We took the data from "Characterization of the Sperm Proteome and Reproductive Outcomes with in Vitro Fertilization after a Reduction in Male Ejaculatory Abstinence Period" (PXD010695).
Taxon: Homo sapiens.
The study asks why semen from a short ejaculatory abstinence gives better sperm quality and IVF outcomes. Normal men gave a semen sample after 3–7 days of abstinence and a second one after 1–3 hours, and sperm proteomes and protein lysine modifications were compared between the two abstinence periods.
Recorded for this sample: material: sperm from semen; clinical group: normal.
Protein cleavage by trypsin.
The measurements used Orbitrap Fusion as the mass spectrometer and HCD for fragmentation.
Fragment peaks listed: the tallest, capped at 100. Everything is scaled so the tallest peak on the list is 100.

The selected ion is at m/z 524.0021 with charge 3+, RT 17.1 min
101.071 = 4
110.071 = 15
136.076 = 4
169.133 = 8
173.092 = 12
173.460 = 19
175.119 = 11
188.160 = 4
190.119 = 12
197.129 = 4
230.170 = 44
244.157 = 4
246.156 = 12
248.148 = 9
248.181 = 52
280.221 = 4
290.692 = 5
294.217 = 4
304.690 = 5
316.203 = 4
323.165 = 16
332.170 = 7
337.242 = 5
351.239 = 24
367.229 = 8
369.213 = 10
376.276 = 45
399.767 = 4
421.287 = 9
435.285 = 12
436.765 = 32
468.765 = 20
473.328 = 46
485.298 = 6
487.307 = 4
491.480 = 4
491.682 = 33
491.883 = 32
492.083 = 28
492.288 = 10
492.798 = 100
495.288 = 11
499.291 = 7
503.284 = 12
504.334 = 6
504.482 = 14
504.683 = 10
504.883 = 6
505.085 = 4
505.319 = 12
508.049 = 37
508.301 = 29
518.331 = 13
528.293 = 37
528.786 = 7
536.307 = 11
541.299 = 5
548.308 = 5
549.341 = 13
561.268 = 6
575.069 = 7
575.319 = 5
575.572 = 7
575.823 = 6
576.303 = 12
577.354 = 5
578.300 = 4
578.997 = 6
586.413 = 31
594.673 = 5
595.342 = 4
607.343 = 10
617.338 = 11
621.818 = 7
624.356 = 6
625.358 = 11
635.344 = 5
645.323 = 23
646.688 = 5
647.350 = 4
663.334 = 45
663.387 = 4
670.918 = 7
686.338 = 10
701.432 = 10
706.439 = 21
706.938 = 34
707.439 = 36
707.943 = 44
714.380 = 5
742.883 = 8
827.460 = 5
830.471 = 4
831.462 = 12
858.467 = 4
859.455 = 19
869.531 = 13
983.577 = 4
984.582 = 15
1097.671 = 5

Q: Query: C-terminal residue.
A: That is lysine (K).

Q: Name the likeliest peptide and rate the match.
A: [TMT6plex]-K[TMT6plex]NPADLPK[TMT6plex] (0.99)

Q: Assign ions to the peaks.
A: intact tag 230.170, b1 2+ 294.217, b2 2+ 351.239, y1 376.276, b3 2+ 399.767, b4 2+ 435.285, y2 473.328, y7 2+ 492.288, b5 2+ 492.798, parent-NH3 3+ 518.331, b6 2+ 549.341, y3 586.413, y4 701.432, y6 869.531, y7 983.577, b5 984.582, b6 1097.671

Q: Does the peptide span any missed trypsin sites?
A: After K1; 1 in total.

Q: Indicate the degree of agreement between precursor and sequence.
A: The computed m/z is 524.0026; the error is therefore -0.9 ppm.

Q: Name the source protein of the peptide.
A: Elongation factor 2 (EEF2, P13639), residues 512 to 519.